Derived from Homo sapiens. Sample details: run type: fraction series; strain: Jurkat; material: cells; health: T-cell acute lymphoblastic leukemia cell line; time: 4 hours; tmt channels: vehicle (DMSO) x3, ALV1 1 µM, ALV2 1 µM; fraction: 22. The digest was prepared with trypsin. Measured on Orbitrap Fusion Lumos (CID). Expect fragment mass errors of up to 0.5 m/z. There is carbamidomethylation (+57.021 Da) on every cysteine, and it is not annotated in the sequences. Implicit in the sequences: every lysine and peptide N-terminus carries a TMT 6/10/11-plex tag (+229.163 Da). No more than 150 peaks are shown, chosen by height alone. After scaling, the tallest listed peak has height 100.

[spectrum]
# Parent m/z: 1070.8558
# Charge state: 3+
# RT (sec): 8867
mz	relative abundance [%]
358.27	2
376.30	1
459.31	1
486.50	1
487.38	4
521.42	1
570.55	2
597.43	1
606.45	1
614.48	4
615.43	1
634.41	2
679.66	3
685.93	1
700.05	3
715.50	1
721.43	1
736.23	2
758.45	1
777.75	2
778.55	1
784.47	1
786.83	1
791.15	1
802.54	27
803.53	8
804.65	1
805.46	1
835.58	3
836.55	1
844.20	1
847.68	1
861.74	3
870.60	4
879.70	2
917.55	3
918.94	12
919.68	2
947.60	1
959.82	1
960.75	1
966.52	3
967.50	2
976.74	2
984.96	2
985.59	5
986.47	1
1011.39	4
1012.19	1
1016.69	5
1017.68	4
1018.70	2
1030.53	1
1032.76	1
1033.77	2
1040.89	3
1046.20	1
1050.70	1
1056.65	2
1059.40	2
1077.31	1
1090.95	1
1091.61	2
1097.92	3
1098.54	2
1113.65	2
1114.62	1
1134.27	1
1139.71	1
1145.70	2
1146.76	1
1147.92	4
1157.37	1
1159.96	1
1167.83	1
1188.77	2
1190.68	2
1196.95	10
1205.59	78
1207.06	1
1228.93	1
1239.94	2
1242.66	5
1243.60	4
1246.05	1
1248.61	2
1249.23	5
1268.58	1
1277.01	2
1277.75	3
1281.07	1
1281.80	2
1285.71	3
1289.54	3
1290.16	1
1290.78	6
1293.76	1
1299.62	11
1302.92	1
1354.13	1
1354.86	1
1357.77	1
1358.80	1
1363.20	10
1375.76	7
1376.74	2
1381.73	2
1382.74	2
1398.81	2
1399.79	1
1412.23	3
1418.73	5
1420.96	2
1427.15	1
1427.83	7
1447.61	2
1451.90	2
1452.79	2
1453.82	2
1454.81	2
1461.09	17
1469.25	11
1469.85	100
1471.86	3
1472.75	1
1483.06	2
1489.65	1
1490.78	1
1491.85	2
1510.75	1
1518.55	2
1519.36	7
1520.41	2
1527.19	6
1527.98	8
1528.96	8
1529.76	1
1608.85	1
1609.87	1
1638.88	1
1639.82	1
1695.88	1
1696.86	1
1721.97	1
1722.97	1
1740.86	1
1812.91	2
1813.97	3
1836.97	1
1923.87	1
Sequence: QEFSNMFERPILNGQCIDSTPQDVR
P(correct): 0.99
Modified residues: only the fixed ones | Theoretical neutral mass: 3209.5437 Da | Explained intensity: 26% | Bonds covered: 14 of 24 | From protein: Helicase ARIP4 (RAD54L2, Q9Y4B4) | Species: Homo sapiens | Precursor neutral mass: 3209.546 Da
Peak annotations: [(802.54, "y_7"), (1461.09, "b_23-17(2+)"), (918.94, "b_13(2+)"), (1469.25, "b_23(2+)"), (1299.62, "b_20(2+)"), (803.53, "y_7+i"), (1375.76, "y_12"), (1242.66, "b_8"), (1147.92, "b_17(2+)"), (1243.60, "b_8+i"), (1011.39, "b_15(2+)"), (487.38, "b_2"), (614.48, "y_5"), (835.58, "b_5"), (966.52, "b_6"), (1289.54, "y_22(2+)"), (917.55, "y_8"), (861.74, "b_12(2+)"), (1381.73, "b_9-17"), (634.41, "b_3"), (1398.81, "b_9"), (1113.65, "b_7"), (1382.74, "b_9-17+i"), (1376.74, "y_12+i"), (967.50, "b_6+i"), (1399.79, "b_9+i"), (836.55, "b_5+i"), (615.43, "y_5+i"), (1114.62, "b_7+i")]